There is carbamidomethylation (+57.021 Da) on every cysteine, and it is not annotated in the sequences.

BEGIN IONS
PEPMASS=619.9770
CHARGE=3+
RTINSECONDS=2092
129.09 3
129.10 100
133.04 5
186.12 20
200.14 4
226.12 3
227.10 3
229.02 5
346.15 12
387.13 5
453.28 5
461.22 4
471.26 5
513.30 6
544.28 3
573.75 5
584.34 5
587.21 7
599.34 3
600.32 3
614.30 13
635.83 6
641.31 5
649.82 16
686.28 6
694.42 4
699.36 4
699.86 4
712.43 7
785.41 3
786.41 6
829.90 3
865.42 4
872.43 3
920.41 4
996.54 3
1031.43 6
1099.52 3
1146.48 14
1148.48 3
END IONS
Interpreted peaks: 461.22 y4+, 920.41 y8+, 1146.48 y10+, 573.75 y10++, 829.90 y15++, 865.42 y16++, 200.14 b2+, 471.26 b5+, 599.34 b6+, 712.43 b7+, 614.30 b11++, 649.82 b12++, 699.36 b13++, 1031.43 y9-H2O+, 694.42 b7-H2O+, 641.31 b12-NH3++, 346.15 int. CGK, 387.13 int. PEC, 587.21 int. PECEA, 686.28 int. PECEAV, 133.04 imm(C(cam)), 699.86 b13++ M+1
Plausible peptides:
1. KAVGDKLPECEAVCGKP 99%
Elemental formula: C78H132N22O26S2 | Mass error: -1.8 ppm | Matched intensity: 44% | Bond coverage: 9 of 16 | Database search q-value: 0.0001 | Neutral mass: 1856.909 Da | Residues whose order the peaks leave open: V3-D5, P8-E9, C10-E11, C14-P17

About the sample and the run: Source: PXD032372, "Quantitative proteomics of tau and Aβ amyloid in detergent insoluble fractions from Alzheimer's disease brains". The sample comes from Homo sapiens. Conditions of this sample: material: frontal cortex; clinical group: Alzheimer's disease. The digest was prepared with Lys-N. Mass spectrometer Orbitrap Eclipse, fragmentation HCD.